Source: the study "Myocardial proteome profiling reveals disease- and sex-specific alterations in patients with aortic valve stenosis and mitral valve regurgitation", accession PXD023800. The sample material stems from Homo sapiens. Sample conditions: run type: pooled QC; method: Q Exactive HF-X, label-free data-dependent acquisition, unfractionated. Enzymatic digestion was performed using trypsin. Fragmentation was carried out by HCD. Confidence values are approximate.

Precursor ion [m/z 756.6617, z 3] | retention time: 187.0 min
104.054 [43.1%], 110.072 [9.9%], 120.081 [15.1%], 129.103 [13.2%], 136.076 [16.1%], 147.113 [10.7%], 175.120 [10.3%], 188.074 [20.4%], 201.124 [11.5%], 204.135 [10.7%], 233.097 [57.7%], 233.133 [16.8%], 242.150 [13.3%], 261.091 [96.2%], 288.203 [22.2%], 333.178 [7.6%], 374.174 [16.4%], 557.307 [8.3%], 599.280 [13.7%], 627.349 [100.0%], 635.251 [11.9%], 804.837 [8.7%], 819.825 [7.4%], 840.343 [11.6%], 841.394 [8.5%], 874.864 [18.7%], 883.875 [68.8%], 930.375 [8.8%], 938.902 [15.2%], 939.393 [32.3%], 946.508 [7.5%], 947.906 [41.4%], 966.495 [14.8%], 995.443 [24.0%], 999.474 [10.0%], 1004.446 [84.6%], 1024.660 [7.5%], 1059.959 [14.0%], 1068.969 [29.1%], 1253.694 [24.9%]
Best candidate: MELQSALEEAEASLEHEEGK and a calcium ion in place of two protons (+37.947 Da), position not fixed by the fragments
Confidence: 90%
Protein: Myosin-7 (MYH7, P12883); Species: Homo sapiens; Observed mass: 2266.963 Da
Labelled peaks:
147.113	y1
204.135	y2
333.178	y3
599.280	y5
841.394	y7
999.474	y9
804.837	y14++
883.875	y16++
947.906	y17++
1004.446	y18++
1068.969	y19++
261.091	b2
374.174	b3
129.103	y1-H2O
874.864	y16-H2O++
938.902	y17-H2O++
939.393	y17-NH3++
995.443	y18-H2O++
1059.959	y19-H2O++
233.097	a2
201.124	SL internal
242.150	LQ internal
104.054	immonium M
110.072	immonium H